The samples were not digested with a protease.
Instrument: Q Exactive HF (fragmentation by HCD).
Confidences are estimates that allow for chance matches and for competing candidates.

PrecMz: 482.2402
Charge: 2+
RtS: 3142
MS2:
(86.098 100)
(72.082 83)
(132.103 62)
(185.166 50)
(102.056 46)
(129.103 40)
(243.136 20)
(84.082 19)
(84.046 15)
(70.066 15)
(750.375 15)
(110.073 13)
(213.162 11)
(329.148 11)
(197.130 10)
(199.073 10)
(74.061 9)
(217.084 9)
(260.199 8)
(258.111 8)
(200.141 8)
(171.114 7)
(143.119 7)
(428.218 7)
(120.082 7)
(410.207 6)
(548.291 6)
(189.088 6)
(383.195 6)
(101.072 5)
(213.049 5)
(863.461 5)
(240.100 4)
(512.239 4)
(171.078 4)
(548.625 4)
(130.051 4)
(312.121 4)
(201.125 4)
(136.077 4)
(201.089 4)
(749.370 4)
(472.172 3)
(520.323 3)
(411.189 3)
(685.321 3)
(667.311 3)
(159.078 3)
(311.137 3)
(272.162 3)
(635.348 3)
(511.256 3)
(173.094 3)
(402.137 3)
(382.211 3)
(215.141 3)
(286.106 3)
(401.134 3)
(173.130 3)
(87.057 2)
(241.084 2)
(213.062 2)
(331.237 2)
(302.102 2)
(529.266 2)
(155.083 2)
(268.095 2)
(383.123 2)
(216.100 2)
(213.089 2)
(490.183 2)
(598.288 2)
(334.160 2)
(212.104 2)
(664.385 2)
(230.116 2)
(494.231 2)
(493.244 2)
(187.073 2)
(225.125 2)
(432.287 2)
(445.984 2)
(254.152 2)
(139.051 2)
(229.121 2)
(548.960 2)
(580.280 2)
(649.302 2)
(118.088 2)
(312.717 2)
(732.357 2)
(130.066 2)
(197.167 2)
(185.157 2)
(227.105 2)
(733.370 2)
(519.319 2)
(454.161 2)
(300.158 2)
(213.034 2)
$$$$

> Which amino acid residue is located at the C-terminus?
Leucine or isoleucine, L/I.

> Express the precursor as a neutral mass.
Neutral mass = 2 × (m/z − 1.00728) = 962.466 Da.

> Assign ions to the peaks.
{"132.103": "y1", "258.111": "b2", "329.148": "b3", "428.218": "b4", "529.266": "b5", "243.136": "y2-H2O", "240.100": "b2-H2O", "241.084": "b2-NH3", "311.137": "b3-H2O", "312.121": "b3-NH3", "410.207": "b4-H2O", "411.189": "b4-NH3", "511.256": "b5-H2O", "512.239": "b5-NH3", "598.288": "b6-H2O", "685.321": "b7-H2O", "101.072": "a1", "230.116": "a2", "143.119": "internal AV-CO", "171.078": "internal TS-H2O", "171.114": "internal AV", "173.094": "internal EA-CO", "173.130": "internal VT-CO", "189.088": "internal TS", "199.073": "internal SE-H2O", "201.089": "internal EA", "201.125": "internal VT", "217.084": "internal SE", "254.152": "internal AVT-H2O", "272.162": "internal AVT", "300.158": "internal EAV", "72.082": "imm V", "74.061": "imm T", "84.046": "imm E-H2O", "86.098": "imm L/I", "102.056": "imm E"}

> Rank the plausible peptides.
#1 QEAVTSSEL | 99%

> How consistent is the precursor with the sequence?
Theory gives m/z 482.2351; the error is then +10.6 ppm.